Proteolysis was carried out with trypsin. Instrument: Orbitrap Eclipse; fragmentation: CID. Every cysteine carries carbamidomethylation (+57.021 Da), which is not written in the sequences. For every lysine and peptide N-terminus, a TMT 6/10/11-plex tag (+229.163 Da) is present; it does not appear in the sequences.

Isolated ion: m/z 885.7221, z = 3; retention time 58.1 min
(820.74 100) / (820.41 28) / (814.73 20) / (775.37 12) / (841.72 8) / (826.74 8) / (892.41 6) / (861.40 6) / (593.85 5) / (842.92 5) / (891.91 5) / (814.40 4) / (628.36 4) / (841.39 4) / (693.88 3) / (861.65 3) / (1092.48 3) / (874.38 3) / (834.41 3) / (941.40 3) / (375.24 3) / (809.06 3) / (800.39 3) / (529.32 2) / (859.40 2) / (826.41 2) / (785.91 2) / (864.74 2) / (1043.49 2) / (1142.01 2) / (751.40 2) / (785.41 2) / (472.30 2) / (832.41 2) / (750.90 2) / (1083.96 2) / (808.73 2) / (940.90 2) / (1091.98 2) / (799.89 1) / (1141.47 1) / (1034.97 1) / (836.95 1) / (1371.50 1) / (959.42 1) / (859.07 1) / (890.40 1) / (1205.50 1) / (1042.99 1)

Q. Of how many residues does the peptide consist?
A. Number of residues: 18.

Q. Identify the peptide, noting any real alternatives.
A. LKNENES[Phospho]MNS[Phospho]DGNNDVTR
P(correct): 99%

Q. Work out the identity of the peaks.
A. y3 375.24, b4(2+) 472.30, b5(2+) 529.32, b6(2+) 593.85, b7-H3PO4(2+) 628.36, b8-H3PO4(2+) 693.88, b9-H3PO4(2+) 750.90, b9-H3PO4(2+) 13C 751.40, y7 775.37, b9(2+) 799.89, b9(2+) 13C 800.39, b10-H3PO4(2+) 834.41, b10-H2O(2+) 874.38, y8 890.40, b11-H3PO4(2+) 891.91, b11-H3PO4(2+) 13C 892.41, b11(2+) 940.90, b11(2+) 13C 941.40, y9-H3PO4 959.42, b15-H3PO4(2+) 1091.98, b15-H3PO4(2+) 13C 1092.48, y12-H3PO4 1371.50

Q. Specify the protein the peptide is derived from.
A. mRNA-decapping enzyme subunit 1, putative (PF3D7_1032100, Q8IJ85), residues 149 to 166.

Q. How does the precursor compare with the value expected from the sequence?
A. Against the calculated m/z of 885.7223, the error is -0.2 ppm.

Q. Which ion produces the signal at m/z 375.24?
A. m/z 375.24 represents y3, namely the last 3 residues (VTR), charge 1+.